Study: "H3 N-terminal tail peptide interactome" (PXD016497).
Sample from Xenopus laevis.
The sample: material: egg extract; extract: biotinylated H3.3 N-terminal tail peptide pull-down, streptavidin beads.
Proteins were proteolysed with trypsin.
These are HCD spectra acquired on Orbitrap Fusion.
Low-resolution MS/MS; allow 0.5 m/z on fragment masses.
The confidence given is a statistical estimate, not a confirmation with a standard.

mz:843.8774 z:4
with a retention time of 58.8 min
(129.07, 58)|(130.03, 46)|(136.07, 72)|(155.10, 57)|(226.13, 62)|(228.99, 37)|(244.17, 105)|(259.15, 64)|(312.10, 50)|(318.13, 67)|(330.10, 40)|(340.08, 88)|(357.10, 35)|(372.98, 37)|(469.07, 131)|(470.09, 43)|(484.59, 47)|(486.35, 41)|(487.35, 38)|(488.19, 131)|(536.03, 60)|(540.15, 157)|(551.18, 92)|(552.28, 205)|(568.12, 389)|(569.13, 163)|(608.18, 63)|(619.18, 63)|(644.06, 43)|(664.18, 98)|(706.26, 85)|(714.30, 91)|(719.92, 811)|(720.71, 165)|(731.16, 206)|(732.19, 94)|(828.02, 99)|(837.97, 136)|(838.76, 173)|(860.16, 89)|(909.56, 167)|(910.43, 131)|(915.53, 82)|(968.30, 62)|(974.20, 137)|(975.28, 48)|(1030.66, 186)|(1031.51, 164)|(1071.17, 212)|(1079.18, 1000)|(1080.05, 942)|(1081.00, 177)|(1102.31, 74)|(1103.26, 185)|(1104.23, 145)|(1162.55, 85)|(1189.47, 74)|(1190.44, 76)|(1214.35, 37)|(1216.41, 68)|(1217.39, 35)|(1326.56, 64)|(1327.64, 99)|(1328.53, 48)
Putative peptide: SGNADVYENEIPGGQYTNLHFQAHSMGLGNK with an aluminium ion in place of three protons (+23.958 Da) (unlocalised)
Confidence: 90%
Other contenders: none close
Measured neutral mass: 3371.480 Da
What each peak is:
(129.07, 58) = y1-18|(130.03, 46) = ?|(136.07, 72) = imm(Y)|(155.10, 57) = ?|(226.13, 62) = ?|(228.99, 37) = ?|(244.17, 105) = ?|(259.15, 64) = b3|(312.10, 50) = b4-18|(318.13, 67) = y3|(330.10, 40) = b4|(340.08, 88) = ?|(357.10, 35) = ?|(372.98, 37) = ?|(469.07, 131) = b5|(470.09, 43) = b5 13C|(484.59, 47) = ?|(486.35, 41) = ?|(487.35, 38) = ?|(488.19, 131) = y5|(536.03, 60) = ?|(540.15, 157) = a6|(551.18, 92) = b6-17|(552.28, 205) = y15^3+ or b10^2+|(568.12, 389) = b6|(569.13, 163) = b6 13C|(608.18, 63) = ?|(619.18, 63) = y6|(644.06, 43) = ?|(664.18, 98) = ?|(706.26, 85) = y7|(714.30, 91) = ?|(719.92, 811) = y20^3+|(720.71, 165) = ?|(731.16, 206) = b7|(732.19, 94) = b7 13C|(828.02, 99) = y15^2+|(837.97, 136) = ?|(838.76, 173) = ?|(860.16, 89) = b8|(909.56, 167) = y16^2+|(910.43, 131) = ?|(915.53, 82) = ?|(968.30, 62) = ?|(974.20, 137) = b9|(975.28, 48) = b9 13C|(1030.66, 186) = y19^2+|(1031.51, 164) = ?|(1071.17, 212) = ?|(1079.18, 1000) = y20^2+|(1080.05, 942) = ?|(1081.00, 177) = ?|(1102.31, 74) = ?|(1103.26, 185) = b10|(1104.23, 145) = b10 13C|(1162.55, 85) = ?|(1189.47, 74) = y11|(1190.44, 76) = ?|(1214.35, 37) = ?|(1216.41, 68) = b11|(1217.39, 35) = b11 13C|(1326.56, 64) = y12|(1327.64, 99) = ?|(1328.53, 48) = ?